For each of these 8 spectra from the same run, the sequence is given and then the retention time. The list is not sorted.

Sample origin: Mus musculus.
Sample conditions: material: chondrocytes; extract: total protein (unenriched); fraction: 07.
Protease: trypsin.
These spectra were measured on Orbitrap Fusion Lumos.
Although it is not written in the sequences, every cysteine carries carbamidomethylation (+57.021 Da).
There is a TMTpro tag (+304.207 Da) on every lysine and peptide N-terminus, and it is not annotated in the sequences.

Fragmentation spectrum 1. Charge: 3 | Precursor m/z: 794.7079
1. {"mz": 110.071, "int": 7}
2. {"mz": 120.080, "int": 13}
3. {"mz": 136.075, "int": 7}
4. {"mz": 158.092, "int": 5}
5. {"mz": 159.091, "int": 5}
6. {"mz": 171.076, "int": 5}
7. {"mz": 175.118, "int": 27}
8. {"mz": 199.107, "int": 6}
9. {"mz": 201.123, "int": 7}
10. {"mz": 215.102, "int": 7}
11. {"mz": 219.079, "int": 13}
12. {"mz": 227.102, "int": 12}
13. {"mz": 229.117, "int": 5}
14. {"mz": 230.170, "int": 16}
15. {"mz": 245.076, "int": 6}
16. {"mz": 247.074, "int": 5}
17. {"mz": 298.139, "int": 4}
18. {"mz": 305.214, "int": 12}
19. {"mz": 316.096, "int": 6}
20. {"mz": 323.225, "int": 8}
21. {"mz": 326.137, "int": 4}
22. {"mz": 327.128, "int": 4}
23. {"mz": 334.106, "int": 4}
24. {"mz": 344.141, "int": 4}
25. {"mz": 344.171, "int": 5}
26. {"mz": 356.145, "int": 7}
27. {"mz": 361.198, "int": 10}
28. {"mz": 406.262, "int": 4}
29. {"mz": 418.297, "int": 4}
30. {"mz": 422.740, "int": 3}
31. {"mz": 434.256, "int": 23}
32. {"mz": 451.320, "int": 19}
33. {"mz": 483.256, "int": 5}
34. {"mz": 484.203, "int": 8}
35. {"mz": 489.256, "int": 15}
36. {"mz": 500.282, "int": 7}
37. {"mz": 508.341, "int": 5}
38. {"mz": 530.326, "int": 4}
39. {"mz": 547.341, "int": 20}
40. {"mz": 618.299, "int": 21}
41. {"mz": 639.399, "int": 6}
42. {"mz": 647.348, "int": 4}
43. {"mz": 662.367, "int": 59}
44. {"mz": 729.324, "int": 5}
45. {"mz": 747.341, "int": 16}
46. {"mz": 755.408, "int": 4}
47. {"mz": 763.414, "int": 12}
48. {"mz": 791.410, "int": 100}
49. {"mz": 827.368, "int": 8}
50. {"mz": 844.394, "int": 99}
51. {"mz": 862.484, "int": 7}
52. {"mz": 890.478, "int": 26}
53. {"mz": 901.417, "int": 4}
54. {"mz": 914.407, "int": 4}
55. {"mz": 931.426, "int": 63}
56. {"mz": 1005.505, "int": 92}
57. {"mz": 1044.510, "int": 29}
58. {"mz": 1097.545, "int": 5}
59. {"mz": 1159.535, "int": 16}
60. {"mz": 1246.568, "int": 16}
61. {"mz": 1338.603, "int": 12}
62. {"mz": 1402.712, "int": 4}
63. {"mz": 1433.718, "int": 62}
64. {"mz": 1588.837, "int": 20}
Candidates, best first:
- ELDEVDMSDLSPEEQWR: 99%
Identified fragments: y1-NH3 (158.092), imm(W) (159.091), y1 (175.118), int PE-CO (199.107), int LS (201.123), int VD (215.102), int MS (219.079), int PE (227.102), int LD (229.117), int DE (245.076), int DM (247.074), whole tag (305.214), int DMS-H2O (316.096), int DMS (334.106), y2-NH3 (344.171), int PEE (356.145), y2 (361.198), a1 (406.262), b1 (434.256), int PEEQ (484.203), y3 (489.256), b2 (547.341), y4 (618.299), b3 (662.367), y5-H2O (729.324), y5 (747.341), a4 (763.414), b4 (791.410), y6-NH3 (827.368), y6 (844.394), a5 (862.484), b5 (890.478), y7-NH3 (914.407), y7 (931.426), b6 (1005.505), y8 (1044.510), y9 (1159.535), y10 (1246.568), b9 (1338.603)
Recorded at 96.7 min

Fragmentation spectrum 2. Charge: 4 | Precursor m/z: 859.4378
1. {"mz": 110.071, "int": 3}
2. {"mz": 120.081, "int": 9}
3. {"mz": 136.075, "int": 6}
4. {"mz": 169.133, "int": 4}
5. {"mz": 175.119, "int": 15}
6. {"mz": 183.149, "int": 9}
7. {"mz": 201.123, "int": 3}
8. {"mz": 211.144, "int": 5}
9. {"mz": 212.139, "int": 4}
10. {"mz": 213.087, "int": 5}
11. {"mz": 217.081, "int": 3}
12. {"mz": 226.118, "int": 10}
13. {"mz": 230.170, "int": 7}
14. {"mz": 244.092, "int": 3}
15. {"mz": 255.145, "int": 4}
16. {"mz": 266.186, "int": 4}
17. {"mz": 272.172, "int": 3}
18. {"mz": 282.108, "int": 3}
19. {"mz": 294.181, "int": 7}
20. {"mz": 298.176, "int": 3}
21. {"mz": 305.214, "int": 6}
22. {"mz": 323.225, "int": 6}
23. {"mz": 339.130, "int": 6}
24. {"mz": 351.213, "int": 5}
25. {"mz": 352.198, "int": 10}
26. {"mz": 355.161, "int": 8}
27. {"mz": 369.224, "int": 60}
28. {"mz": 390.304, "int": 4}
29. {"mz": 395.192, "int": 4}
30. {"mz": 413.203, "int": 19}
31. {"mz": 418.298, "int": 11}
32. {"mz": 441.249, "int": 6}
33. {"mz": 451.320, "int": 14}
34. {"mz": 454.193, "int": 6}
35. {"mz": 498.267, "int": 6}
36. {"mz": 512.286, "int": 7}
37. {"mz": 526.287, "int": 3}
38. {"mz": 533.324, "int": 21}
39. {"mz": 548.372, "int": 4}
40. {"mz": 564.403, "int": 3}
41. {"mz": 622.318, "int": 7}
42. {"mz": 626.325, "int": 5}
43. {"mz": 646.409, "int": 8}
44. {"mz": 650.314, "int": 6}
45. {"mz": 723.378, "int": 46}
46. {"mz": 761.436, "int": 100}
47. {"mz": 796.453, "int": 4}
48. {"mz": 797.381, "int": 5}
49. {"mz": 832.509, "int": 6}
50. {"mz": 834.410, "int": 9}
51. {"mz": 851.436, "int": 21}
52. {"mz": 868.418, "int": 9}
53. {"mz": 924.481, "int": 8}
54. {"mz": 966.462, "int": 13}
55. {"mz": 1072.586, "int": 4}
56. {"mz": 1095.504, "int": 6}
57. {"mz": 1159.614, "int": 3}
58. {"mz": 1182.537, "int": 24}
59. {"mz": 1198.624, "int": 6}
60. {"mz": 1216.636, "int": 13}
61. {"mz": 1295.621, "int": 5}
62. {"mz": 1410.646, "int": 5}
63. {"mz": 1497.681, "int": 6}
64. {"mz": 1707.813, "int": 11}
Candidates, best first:
- LDLDVPDSGPPVFAPLSDISEDQPQEPPR: 99%
Identified fragments: imm(F) (120.081), y1 (175.119), int PL-CO (183.149), int LS (201.123), int PL (211.144), int PD (213.087), int SE (217.081), int QP (226.118), int DQ (244.092), y2-NH3 (255.145), y2 (272.172), int PPV (294.181), int PLS (298.176), whole tag (305.214), y3-H2O (351.213), y3-NH3 (352.198), int PQE (355.161), y3 (369.224), a1 (390.304), int PLSD (413.203), b1 (418.298), int PPVF (441.249), int PDSGP (454.193), y4 (498.267), int PPVFA (512.286), int PLSDI (526.287), b2 (533.324), y5 (626.325), b3 (646.409), y6 (723.378), b4 (761.436), y7-NH3 (834.410), y7 (851.436), y8 (966.462), b7 (1072.586), y9 (1095.504), b8 (1159.614), y10 (1182.537), b9-H2O (1198.624), b9 (1216.636), y11 (1295.621), y12 (1410.646), y13 (1497.681), y15 (1707.813)
Recorded at 118.5 min

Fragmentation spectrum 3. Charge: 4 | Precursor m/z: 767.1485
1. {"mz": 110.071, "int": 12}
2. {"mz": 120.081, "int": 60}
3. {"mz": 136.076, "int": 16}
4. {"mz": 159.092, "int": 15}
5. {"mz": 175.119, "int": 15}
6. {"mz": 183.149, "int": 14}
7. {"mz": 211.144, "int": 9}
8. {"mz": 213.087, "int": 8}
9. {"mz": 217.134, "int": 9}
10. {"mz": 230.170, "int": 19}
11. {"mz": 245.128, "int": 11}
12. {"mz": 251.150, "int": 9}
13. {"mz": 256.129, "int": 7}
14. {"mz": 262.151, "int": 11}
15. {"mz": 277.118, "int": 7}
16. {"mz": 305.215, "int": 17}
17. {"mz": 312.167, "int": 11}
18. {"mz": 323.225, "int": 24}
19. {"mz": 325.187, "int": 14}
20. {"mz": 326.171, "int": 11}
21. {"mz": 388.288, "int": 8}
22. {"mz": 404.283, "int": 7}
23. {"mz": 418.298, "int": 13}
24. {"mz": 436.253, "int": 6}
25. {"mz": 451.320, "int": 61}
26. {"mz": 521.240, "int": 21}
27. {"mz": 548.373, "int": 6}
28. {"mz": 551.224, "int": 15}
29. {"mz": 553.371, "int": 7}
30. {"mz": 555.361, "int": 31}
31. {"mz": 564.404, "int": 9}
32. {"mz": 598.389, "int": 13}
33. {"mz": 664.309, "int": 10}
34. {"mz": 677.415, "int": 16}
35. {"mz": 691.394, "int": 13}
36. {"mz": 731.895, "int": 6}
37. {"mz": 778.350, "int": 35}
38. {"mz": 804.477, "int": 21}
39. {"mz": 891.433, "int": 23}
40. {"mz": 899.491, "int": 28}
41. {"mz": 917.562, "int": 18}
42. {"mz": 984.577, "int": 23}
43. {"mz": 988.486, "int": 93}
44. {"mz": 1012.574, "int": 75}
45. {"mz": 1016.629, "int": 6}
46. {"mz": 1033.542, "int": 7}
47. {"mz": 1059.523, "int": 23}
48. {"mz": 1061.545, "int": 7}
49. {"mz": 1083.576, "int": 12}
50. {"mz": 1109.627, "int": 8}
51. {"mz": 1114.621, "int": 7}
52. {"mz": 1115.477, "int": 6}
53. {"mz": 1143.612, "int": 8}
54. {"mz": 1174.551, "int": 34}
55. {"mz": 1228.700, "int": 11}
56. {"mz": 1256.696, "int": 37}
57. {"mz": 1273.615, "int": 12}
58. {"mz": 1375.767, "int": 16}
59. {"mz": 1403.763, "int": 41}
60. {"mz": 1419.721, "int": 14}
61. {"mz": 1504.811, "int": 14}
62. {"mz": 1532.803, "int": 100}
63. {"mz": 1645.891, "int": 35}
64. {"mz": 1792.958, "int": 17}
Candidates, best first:
- IHESAGLPFFEIFVDAPLNICESR: 99%
Identified fragments: imm(H) (110.071), imm(F) (120.081), y1 (175.119), int LP-CO (183.149), int LP (211.144), int PF-CO (217.134), int PF (245.128), y2 (262.151), int FE (277.118), whole tag (305.215), int PLN (325.187), b1 (418.298), int PFFE (521.240), y4 (551.224), b2 (555.361), y5 (664.309), y6 (778.350), y7 (891.433), b6 (899.491), a7 (984.577), y8 (988.486), b7 (1012.574), y9 (1059.523), b8 (1109.627), y10 (1174.551), a9 (1228.700), b9 (1256.696), y11 (1273.615), a10 (1375.767), b10 (1403.763), a11 (1504.811), b11 (1532.803), b12 (1645.891), b13 (1792.958)
Recorded at 121.8 min

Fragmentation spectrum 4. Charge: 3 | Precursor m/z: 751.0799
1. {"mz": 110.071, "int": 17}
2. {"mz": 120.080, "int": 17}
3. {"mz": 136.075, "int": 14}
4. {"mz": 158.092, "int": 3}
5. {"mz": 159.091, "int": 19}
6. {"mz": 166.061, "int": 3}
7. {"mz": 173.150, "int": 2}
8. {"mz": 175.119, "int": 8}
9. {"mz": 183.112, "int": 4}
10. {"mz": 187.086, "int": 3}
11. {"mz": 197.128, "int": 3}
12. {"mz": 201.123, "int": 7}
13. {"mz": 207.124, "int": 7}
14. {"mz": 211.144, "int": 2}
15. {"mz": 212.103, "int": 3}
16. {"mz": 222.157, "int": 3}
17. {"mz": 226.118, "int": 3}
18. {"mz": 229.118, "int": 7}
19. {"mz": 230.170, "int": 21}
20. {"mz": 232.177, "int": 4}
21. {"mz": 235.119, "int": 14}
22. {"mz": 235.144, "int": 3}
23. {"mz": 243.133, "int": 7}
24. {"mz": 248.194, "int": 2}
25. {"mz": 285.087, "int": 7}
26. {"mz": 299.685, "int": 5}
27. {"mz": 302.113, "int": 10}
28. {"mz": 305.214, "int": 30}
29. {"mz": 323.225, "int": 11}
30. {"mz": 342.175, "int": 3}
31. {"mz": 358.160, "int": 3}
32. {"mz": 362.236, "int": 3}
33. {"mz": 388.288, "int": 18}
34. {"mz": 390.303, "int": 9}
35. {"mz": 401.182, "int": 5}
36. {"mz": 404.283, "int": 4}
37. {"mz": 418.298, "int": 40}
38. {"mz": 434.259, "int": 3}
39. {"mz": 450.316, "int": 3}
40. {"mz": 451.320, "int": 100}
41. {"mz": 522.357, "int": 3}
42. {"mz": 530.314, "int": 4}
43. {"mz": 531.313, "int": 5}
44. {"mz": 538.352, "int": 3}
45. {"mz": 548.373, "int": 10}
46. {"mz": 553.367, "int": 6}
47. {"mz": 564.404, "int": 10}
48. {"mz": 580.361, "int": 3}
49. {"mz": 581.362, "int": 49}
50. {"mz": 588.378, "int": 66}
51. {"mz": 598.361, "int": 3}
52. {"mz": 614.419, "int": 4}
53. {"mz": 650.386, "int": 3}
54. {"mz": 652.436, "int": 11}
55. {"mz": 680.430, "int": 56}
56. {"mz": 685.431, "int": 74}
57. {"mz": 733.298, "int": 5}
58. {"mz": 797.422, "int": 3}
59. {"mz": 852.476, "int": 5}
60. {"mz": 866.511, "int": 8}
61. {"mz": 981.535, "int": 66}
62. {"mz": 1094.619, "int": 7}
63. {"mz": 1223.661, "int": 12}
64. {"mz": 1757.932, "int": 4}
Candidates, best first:
- LYVWDLEVEDPHK: 99%
Identified fragments: imm(H) (110.071), imm(Y) (136.075), imm(W) (159.091), int DL-CO (201.123), int PH-CO (207.124), int DL (229.118), int PH (235.119), int LE (243.133), int WD (302.113), whole tag (305.214), int DLE (358.160), a1 (390.303), int VWD (401.182), b1 (418.298), y1 (451.320), a2 (553.367), b2 (581.362), y2 (588.378), a3 (652.436), b3 (680.430), y3 (685.431), b4 (866.511), b5 (981.535), b6 (1094.619), b7 (1223.661)
Recorded at 103.2 min

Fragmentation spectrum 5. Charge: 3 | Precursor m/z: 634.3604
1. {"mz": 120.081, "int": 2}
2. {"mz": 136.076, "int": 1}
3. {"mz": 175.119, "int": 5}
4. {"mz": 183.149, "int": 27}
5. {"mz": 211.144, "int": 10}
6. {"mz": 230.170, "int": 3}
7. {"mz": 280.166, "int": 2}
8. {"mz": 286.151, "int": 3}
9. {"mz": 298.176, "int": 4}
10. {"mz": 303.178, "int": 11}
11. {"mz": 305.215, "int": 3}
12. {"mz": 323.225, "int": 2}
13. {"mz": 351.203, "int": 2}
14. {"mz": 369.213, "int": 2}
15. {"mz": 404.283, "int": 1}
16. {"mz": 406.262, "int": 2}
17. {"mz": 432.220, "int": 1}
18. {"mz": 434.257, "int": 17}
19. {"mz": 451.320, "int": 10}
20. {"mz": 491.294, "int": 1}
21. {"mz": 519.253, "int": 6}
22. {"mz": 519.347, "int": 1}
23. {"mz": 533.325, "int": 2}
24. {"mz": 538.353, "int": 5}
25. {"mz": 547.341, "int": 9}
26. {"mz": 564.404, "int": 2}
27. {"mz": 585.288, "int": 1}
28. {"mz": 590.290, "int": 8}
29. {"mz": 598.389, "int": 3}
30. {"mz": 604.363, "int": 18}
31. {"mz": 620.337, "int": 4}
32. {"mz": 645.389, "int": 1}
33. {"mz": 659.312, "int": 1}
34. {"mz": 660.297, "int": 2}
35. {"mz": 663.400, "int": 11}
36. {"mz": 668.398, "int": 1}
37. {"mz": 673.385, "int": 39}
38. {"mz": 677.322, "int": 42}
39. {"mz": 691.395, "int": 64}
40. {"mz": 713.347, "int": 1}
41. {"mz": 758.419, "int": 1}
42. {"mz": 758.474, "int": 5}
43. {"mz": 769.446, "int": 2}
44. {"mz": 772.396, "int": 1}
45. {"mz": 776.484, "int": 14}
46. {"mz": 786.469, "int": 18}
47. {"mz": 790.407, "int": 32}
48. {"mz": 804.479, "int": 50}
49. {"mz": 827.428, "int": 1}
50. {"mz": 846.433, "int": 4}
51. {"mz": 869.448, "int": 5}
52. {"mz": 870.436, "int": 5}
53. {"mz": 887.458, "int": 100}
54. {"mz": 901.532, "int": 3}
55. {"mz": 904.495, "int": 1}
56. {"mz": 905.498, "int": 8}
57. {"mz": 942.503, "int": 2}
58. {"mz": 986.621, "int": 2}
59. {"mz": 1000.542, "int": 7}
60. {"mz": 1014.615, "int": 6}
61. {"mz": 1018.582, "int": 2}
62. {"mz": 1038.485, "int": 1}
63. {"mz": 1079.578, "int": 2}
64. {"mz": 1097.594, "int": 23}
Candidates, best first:
- ELGSLPLPLSASEQR: 99%
Identified fragments: y1 (175.119), int LP-CO (183.149), int LP (211.144), int SLP-H2O (280.166), y2-NH3 (286.151), int SLP (298.176), y2 (303.178), whole tag (305.215), int PLSA (369.213), a1 (406.262), y3 (432.220), b1 (434.257), y4 (519.253), a2 (519.347), b2 (547.341), int PLSASE (585.288), y5 (590.290), b3 (604.363), y6-H2O (659.312), y6-NH3 (660.297), a4 (663.400), b4-H2O (673.385), y6 (677.322), b4 (691.395), y7-H2O (772.396), a5 (776.484), b5-H2O (786.469), y7 (790.407), b5 (804.479), y8-H2O (869.448), y8-NH3 (870.436), y8 (887.458), b6 (901.532), a7 (986.621), y9 (1000.542), b7 (1014.615), y10-H2O (1079.578), y10 (1097.594)
Recorded at 100.9 min

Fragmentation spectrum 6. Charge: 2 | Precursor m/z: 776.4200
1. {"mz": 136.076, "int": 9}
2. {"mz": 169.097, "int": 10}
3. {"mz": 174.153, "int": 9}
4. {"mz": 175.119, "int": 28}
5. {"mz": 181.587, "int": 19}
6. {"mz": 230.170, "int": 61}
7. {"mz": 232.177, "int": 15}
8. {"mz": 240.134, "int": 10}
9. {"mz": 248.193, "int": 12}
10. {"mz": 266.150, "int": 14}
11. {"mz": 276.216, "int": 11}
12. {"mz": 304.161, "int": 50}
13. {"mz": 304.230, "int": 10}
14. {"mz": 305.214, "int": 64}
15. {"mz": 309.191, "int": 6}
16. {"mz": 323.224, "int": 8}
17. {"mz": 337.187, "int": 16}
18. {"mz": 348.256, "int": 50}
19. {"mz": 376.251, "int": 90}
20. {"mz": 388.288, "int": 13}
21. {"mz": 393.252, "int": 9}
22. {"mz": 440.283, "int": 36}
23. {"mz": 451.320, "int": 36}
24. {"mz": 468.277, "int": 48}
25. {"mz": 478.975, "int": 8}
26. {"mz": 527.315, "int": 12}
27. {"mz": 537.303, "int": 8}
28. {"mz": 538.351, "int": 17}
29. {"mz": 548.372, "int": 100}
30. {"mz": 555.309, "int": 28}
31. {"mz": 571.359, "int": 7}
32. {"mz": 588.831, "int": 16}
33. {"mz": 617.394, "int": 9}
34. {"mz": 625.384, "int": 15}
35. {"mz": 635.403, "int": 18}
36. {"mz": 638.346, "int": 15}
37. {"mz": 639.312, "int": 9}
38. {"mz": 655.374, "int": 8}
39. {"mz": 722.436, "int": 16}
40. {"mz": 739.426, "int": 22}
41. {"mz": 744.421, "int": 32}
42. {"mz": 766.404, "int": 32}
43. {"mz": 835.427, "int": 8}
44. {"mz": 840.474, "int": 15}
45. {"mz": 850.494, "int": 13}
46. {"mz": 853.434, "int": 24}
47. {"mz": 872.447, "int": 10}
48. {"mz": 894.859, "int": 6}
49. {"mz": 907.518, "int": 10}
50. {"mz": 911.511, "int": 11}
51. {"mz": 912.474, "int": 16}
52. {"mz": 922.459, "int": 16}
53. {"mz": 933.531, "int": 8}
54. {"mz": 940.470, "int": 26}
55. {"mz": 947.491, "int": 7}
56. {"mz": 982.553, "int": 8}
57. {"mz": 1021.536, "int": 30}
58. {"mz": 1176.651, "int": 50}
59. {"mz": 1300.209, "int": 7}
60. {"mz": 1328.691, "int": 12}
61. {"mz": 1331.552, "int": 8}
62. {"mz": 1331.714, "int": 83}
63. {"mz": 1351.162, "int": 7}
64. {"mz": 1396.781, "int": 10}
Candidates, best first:
- YSM(ox)QSSPK: 99%
Identified fragments: imm(Y) (136.076), whole tag (305.214), a1 (440.283), y1 (451.320), b1 (468.277), a2 (527.315), b2-H2O (537.303), y2 (548.372), b2 (555.309), y3-H2O (617.394), y3 (635.403), b3-CH4SO (638.346), y4 (722.436), precursor-CH4SO²⁺ (744.421), b4-CH4SO (766.404), y5 (850.494), b5-CH4SO (853.434), y6-CH4SO (933.531), b6-CH4SO (940.470)
Another precursor seems to contribute: APPAATNSSK (2+, m/z 776.45): y2 (538.351), y3 (625.384), y4 (739.426), y5 (840.474), y6 (911.511), y7 (982.553), y9 (1176.651)
Recorded at 41.5 min

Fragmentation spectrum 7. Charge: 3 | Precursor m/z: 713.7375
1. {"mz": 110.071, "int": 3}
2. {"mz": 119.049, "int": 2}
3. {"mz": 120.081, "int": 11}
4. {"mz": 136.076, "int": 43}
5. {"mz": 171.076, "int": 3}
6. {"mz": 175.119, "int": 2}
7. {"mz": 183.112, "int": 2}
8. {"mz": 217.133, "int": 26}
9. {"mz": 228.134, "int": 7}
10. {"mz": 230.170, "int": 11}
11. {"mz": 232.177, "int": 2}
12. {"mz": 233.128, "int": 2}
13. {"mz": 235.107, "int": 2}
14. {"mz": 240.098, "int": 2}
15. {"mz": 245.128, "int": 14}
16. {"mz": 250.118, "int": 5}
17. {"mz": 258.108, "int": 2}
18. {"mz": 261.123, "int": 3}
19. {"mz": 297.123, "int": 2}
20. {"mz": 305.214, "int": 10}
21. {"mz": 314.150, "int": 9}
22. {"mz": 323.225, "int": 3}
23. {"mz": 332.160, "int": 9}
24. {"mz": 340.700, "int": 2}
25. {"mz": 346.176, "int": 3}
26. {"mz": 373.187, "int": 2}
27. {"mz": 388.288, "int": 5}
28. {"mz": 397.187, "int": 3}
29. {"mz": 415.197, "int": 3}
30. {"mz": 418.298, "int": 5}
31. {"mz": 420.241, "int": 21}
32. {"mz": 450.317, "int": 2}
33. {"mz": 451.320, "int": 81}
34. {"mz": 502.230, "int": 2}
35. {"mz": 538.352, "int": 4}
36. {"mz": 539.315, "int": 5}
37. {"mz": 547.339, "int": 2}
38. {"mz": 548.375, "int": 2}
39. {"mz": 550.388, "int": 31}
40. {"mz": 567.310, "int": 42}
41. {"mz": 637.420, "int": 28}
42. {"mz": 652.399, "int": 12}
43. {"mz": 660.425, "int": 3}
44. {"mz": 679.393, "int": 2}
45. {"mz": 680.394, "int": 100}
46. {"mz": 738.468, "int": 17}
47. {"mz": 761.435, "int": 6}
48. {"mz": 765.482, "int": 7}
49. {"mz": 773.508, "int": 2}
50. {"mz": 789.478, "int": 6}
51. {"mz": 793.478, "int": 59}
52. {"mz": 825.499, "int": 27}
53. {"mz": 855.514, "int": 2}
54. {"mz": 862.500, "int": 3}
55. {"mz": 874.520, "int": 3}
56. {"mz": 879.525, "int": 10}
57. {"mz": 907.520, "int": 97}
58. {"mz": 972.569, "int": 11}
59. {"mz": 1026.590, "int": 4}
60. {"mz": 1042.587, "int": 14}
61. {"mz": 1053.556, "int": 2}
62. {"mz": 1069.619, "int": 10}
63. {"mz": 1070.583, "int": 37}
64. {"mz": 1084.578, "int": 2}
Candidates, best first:
- DFLLNYPFSTSVK: 99%
Identified fragments: imm(F) (120.081), imm(Y) (136.076), int PF-CO (217.133), int LN (228.134), int YP-CO (233.128), int FS (235.107), int PF (245.128), int YP (261.123), whole tag (305.214), int PFS-H2O (314.150), int PFS (332.160), b1 (420.241), y1 (451.320), a2 (539.315), y2 (550.388), b2 (567.310), y3 (637.420), a3 (652.399), b3 (680.394), y4 (738.468), a4 (765.482), b4 (793.478), y5 (825.499), a5 (879.525), b5 (907.520), y6 (972.569), a6 (1042.587), b6-NH3 (1053.556), y7 (1069.619), b6 (1070.583)
Recorded at 113.3 min

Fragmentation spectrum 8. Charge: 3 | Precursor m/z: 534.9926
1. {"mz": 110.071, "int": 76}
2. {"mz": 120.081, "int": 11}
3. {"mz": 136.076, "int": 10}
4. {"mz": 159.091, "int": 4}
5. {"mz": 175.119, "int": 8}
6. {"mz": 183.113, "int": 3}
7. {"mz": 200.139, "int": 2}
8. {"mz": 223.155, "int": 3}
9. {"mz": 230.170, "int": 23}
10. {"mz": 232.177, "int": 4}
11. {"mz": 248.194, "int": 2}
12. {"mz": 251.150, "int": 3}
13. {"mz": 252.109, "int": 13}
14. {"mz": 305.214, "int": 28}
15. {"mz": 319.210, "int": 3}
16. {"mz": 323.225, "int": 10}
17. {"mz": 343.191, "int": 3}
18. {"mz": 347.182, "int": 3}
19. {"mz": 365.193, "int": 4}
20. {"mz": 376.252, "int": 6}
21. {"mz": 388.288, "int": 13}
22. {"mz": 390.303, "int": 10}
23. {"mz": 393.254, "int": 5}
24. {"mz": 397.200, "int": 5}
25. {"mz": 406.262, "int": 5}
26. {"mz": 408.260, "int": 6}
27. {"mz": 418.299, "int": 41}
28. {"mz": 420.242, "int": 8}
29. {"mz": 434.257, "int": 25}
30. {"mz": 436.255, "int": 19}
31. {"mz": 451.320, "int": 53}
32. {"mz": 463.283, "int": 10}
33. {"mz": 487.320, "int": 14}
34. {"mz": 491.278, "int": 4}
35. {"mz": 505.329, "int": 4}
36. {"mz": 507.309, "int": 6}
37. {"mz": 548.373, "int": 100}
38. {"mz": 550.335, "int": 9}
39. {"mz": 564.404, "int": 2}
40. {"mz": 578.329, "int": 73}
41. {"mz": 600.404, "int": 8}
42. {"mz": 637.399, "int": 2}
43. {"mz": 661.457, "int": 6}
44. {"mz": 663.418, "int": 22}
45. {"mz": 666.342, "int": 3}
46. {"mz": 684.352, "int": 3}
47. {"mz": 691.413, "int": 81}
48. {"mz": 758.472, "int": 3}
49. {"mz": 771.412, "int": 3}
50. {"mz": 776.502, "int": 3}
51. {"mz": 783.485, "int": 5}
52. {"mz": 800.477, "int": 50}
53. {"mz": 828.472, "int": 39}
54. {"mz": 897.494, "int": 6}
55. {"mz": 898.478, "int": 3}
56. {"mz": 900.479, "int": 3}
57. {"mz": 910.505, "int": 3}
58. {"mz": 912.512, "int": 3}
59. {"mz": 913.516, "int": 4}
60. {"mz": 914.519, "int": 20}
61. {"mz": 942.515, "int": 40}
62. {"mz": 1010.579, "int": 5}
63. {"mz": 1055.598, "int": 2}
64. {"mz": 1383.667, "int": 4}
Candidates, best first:
- LCLHNLPK: 99%
Identified fragments: imm(H) (110.071), int LH-CO (223.155), int LH (251.150), int HN (252.109), whole tag (305.214), int LHN (365.193), a1 (390.303), b1 (418.299), y1 (451.320), y2 (548.373), a2 (550.335), b2 (578.329), y3 (661.457), a3 (663.418), b3 (691.413), y4-NH3 (758.472), a4 (800.477), b4 (828.472), a5 (914.519), b5 (942.515), b6 (1055.598)
Recorded at 73.9 min